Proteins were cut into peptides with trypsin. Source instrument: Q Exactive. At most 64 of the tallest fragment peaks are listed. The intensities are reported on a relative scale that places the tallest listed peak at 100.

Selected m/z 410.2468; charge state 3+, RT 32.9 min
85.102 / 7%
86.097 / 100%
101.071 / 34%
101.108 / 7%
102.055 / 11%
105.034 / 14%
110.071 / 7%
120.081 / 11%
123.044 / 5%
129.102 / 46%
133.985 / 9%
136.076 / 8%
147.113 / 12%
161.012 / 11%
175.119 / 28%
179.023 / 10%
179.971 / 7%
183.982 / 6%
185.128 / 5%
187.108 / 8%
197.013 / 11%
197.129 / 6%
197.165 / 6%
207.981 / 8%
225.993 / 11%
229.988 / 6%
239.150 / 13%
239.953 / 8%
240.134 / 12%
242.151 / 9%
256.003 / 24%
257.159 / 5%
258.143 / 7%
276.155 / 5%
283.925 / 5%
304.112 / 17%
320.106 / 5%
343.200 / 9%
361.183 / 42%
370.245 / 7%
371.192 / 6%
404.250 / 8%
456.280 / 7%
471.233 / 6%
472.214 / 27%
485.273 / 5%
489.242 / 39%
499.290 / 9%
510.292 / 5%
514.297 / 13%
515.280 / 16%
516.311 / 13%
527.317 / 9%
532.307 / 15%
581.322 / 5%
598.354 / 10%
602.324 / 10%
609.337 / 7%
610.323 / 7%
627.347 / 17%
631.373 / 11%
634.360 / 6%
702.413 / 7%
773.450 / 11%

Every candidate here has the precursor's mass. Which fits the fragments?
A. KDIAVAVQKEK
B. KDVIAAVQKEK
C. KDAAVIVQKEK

Best fit: B
Count of matched b and y ions: 8 for A, 11 for B and 7 for C.

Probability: 0.99
Assignments: y1 (147.11); y2 (276.16); y3 (404.25); y4 (532.31); y5 (631.37); y6 (702.41); y7 (773.45); b3 (343.20); b4 (456.28); b5 (527.32); b6 (598.35); y1-18 (129.10); y2-18 (258.14); y4-18 (514.30); y4-17 (515.28); b5-17 (510.29); b6-17 (581.32); a1 (101.11); internal-AAV (242.15); internal-VQKE (485.27); imm(L/I) (86.10); imm(Q) (101.07); imm(E) (102.06)
Likely co-fragmented peptide: KQLEQLQGER (3+, m/z 410.23): y1 (175.12); b2 (257.16); y3 (361.18); b3 (370.25); y4 (489.24); b4 (499.29); y5 (602.32); b5 (627.35)